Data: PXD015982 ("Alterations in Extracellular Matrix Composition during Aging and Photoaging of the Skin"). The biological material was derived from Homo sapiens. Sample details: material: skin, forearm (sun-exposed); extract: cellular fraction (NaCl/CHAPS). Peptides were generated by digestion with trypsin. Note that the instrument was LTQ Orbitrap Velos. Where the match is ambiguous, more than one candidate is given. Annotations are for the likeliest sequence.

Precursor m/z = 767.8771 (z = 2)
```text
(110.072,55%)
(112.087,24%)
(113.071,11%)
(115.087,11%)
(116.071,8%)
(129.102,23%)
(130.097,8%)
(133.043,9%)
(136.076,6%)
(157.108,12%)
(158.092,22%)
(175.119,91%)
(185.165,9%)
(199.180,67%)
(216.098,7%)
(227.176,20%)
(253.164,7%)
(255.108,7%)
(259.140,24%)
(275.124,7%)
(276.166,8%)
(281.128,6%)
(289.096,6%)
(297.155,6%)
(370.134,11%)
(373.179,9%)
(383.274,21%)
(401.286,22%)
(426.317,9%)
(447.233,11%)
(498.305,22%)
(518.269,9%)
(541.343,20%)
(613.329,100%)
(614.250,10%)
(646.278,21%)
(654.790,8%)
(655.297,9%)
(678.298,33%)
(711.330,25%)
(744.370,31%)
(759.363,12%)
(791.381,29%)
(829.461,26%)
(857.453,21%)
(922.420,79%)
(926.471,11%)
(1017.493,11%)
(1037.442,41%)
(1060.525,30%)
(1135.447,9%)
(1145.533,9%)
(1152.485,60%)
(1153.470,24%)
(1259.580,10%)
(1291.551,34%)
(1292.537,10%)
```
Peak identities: no ion series assigned
Call: unknown
Observed mass: 1533.740 Da